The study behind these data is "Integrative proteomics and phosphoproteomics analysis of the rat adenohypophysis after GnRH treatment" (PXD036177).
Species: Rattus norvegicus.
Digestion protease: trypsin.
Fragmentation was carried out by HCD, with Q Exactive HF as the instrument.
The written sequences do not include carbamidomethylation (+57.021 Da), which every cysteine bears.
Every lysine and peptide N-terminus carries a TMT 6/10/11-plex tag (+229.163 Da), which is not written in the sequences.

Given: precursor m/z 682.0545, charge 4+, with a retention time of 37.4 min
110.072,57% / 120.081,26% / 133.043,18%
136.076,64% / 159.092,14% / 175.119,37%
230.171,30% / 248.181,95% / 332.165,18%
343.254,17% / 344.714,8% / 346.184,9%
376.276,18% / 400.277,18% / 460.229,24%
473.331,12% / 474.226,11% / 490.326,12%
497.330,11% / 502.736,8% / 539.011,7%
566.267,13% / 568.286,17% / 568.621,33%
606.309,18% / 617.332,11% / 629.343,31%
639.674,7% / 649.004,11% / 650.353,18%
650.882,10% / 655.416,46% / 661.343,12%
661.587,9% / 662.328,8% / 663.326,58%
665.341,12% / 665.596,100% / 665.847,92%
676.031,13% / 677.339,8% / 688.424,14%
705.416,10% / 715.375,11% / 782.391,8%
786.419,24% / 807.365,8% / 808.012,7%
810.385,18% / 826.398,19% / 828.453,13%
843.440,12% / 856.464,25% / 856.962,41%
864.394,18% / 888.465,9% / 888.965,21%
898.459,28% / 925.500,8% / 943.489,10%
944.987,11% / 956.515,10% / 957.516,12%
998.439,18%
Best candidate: GFGDGYN(deam)GYGGGPGGGNFGGSPGYGGGR (0.85)
Theoretical neutral mass: 2724.1792 Da; Mass error: +3.5 ppm; Matched intensity: 24%; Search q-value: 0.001; Protein: Heterogeneous nuclear ribonucleoproteins A2/B1 (Hnrnpa2b1, A7VJC2); Location: 239-266; Order not fixed by the main ion series: G1-D4, N7-G8, Y9-F18, G20-S21, G23-Y24
Marked peaks: imm. Y at 136.076; b5 at 663.326; y1 at 175.119; intact tag at 230.171; imm. F at 120.081; b6 at 826.398; y10 at 864.394; b4 at 606.309; b8 at 998.439; y7^2 at 332.165; y6 at 566.267; y4 at 346.184; y9 at 807.365